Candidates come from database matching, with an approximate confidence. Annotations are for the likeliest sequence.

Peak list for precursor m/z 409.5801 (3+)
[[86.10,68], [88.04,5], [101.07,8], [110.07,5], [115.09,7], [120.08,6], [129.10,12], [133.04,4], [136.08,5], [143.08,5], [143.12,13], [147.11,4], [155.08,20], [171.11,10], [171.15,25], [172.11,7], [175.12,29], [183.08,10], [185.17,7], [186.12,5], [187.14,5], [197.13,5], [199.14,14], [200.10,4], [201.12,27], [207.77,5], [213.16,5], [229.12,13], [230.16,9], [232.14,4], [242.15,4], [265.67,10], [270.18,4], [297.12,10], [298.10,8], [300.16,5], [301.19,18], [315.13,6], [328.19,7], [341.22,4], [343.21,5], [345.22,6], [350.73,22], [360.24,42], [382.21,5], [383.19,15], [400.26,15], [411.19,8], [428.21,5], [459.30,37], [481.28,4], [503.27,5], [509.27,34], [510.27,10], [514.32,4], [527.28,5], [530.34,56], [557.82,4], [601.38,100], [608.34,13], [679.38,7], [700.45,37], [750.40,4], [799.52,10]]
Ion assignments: y1 +R (175.12), y3 +GK (360.24), y4 +V (459.30), y4++ (230.16), y5 +A (530.34), y5++ (265.67), y6 +A (601.38), y6++ (301.19), y7 +V (700.45), y7++ (350.73), y8 +V (799.52), y8++ (400.26), y10++ +DI (514.32), b2 +QA (200.10), b3 +D (315.13), b4 +I (428.21), b5 +V (527.28), y3-NH3 (343.21), b2-NH3 (183.08), b3-H2O (297.12), b3-NH3 (298.10), b4-NH3 (411.19), b5-H2O (509.27), b6-H2O (608.34), b7-H2O (679.38), a1 (101.07), a2 (172.11), int(AA-CO) (115.09), int(AA) (143.08), int(VA-CO) (143.12), int(VA) (171.11), int(VV-CO) (171.15), int(IV-CO) (185.17), int(GK) (186.12), int(VV) (199.14), int(DI-CO) (201.12), int(IV) (213.16), int(DI) (229.12), int(VAA) (242.15), int(VVA) (270.18), int(ADI) (300.16), int(DIV) (328.19), int(VVAA) (341.22), imm L/I (86.10), imm D (88.04)
Ranking:
1. QADIVVAAVGKR	99%
Modified residues: none
Elemental formula: C53H95N17O16
Monoisotopic mass: 1225.7143 Da
Explained intensity: 85%
Backbone bonds with an ion: 9 of 11
Neutral mass: 1225.718 Da
Stretches of unproven order: Q1-A2, G10-K11

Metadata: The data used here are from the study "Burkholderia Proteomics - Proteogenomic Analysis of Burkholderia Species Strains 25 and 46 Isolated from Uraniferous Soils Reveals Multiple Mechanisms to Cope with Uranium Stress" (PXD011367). This sample is of Burkholderia sp. H5.7(2011) origin. Sample details: strain: SRS-46; genome: SAMN08567954; material: cells; treatment: uranyl nitrate; dose: 1000 µM uranium; time: 1 day; medium: 4 M medium with 0.04% yeast extract. Peptides were produced with trypsin as the protease. Data acquired on Q Exactive.